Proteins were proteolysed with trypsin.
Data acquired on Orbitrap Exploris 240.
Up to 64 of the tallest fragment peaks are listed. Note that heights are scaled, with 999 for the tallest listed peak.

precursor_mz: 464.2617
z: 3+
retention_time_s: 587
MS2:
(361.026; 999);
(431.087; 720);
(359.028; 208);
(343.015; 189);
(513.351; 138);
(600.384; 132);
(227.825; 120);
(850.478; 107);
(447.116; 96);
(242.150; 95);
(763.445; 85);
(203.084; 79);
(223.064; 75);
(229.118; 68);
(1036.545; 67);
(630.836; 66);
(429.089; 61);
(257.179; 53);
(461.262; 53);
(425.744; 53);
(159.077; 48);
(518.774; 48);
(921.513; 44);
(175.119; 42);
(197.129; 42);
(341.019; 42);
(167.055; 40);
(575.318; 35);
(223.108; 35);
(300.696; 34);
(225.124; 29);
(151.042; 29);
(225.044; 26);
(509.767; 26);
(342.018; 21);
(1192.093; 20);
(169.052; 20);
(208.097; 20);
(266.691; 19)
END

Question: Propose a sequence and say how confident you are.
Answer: LQLDASYSPIKR
Match probability: 0.99
Could also be: none found

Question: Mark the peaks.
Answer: 513.351 y4; 600.384 y5; 850.478 y7; 242.150 b2; 763.445 y6; 1036.545 y9; 630.836 y11-NH3²⁺; 257.179 y4²⁺; 461.262 y8²⁺; 425.744 y7²⁺; 518.774 y9²⁺; 921.513 y8; 175.119 y1; 575.318 y10²⁺; 300.696 y5²⁺; 225.124 b2-NH3; 509.767 y9-H2O²⁺

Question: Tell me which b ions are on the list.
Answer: b2.

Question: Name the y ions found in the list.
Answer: y1, y4, y5, y6, y7, y8, y9 and y10.

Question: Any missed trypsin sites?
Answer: After K11; 1 in total.